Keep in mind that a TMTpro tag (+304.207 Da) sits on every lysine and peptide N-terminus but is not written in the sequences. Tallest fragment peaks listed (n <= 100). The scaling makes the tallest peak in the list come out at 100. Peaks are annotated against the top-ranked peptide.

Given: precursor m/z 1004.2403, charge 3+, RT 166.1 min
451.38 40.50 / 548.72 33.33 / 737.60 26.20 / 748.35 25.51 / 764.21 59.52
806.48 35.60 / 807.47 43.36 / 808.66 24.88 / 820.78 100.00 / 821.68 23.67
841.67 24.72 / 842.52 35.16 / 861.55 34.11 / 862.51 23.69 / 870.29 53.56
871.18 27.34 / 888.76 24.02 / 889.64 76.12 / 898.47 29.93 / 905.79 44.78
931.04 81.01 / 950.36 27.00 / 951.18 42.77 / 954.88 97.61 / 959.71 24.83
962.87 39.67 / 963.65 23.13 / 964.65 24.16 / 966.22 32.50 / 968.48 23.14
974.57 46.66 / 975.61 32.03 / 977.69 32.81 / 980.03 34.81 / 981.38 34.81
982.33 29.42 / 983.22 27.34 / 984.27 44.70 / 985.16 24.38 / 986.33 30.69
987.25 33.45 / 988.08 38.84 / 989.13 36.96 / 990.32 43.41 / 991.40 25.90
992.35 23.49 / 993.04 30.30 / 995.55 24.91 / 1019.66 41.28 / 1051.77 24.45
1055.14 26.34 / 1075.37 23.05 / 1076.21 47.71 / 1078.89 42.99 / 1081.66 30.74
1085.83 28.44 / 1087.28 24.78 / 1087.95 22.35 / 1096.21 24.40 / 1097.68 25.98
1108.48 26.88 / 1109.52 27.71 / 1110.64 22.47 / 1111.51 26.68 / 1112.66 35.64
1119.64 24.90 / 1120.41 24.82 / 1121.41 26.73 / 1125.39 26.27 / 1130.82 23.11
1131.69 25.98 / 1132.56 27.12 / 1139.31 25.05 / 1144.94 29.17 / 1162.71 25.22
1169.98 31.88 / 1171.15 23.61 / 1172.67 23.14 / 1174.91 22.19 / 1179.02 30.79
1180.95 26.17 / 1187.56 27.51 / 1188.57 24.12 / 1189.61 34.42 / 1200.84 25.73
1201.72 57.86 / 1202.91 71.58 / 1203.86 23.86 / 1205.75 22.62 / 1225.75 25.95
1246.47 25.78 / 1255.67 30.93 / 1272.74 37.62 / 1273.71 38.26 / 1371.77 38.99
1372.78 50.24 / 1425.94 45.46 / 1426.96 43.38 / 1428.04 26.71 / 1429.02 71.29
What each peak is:
748.35 y7
861.55 y8 +L
974.57 y9 +L
1201.72 y11 +NL
1272.74 y12 +A
1371.77 y13 +V
737.60 b1 +K
764.21 b8^2
870.29 b10^2 +IV
905.79 b11^2 +A
962.87 b12^2 +N
1132.56 b15^2 +LLL
1189.61 b16^2 +N
964.65 b3-NH3
806.48 a2
862.51 y8 isotope
975.61 y9 isotope
Best hit: KPFDAMNNIVANLLLNLTSSAR
Assignment confidence: confident, 99%
Theoretical neutral mass: 3009.6931 Da
Bond coverage: 10 of 21
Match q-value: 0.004
Protein's organism: Homo sapiens
Precursor neutral mass: 3009.699 Da
Order not fixed by the main ion series: P2-N8, L17-R22

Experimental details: The analysed material came from Homo sapiens. HEK293T cells were subjected to Torin1 treatment or withdrawal of single amino acids, and newly synthesized proteins were labelled with azidohomoalanine, enriched on streptavidin and quantified by TMTpro 16plex. Conditions of this sample: strain: HEK293T; material: cultured cells; extract: AHA-labelled newly synthesized proteins, streptavidin enrichment. Protease used: trypsin. Spectra were acquired by CID fragmentation; the instrument was Orbitrap Fusion Lumos. Fragment masses are of low resolution, good to about 0.5 m/z.